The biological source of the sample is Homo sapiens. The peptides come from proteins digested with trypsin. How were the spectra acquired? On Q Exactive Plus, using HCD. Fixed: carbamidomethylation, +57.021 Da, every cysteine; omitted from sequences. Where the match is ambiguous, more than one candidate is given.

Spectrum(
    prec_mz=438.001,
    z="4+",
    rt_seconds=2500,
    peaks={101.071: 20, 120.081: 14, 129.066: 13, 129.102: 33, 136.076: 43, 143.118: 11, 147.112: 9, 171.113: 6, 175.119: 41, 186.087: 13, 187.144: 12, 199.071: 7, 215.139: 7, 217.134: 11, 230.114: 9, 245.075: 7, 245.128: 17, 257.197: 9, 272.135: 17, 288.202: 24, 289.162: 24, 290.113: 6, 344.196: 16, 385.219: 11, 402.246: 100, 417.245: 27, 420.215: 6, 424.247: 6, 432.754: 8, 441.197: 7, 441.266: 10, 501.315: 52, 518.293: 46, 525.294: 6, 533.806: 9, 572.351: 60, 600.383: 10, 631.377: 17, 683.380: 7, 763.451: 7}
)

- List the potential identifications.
    KKPFVYTQGQAVLNR - 0.99

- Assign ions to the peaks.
  402.246 = y3, 572.351 = y5, 501.315 = b4, 136.076 = immonium Y, 175.119 = y1, 129.102 = b2++, 289.162 = y2, 101.071 = immonium Q, 272.135 = y2-NH3, 245.128 = internal-PF, 344.196 = internal-PFV, 120.081 = immonium F, 186.087 = internal-QG, 143.118 = internal-AV-CO, 385.219 = y3-NH3, 217.134 = internal-PF-CO, 600.383 = b5, 230.114 = internal-TQ, 257.197 = b2, 432.754 = b7++, 763.451 = b6, 683.380 = y6-NH3, 525.294 = b9++, 171.113 = internal-AV

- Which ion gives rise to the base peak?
  The ion y3 accounts for m/z 402.246: the last 3 residues (LNR), charge 1+.

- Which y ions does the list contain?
  y1, y2, y3 and y5.

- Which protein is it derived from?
  Aminopeptidase B (RNPEP, Q9H4A4), residues 162 to 176.